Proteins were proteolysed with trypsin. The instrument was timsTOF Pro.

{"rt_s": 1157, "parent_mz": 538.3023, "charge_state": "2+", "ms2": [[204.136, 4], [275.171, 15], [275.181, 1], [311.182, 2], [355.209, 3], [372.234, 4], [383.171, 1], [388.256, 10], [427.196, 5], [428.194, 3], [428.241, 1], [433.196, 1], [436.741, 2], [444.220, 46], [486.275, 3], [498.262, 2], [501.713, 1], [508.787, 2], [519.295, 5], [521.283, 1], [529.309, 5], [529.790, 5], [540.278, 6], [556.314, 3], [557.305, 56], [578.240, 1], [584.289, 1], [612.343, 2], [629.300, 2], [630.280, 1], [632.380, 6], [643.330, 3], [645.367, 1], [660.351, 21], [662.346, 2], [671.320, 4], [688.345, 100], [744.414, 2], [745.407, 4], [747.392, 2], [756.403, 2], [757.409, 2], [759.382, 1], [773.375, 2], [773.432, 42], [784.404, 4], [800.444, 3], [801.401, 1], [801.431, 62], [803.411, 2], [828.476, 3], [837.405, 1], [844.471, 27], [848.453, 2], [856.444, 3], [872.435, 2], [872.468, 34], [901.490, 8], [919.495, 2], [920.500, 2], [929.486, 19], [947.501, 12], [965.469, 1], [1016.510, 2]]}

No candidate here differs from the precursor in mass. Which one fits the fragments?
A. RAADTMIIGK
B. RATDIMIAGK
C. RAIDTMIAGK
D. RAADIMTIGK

Answer: B
Ion matches (b and y): 7 for A, 14 for B, 12 for C and 7 for D.

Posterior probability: 99%
Peak assignments: y2 204.14, y3 275.17, y4 388.26, y5 519.30, y6 632.38, y8 848.45, y9 919.50, b4 444.22, b5 557.31, b6 688.35, b7 801.43, b8 872.47, b8++ 436.74, b9 929.49, y9-H2O 901.49, b3-H2O 311.18, b4-NH3 427.20, b5-NH3 540.28, b6-NH3 671.32, b7-NH3 784.40, a5 529.31, a6 660.35, a7 773.43, a8 844.47, prec-NH3++ 529.79, y9 M+1 920.50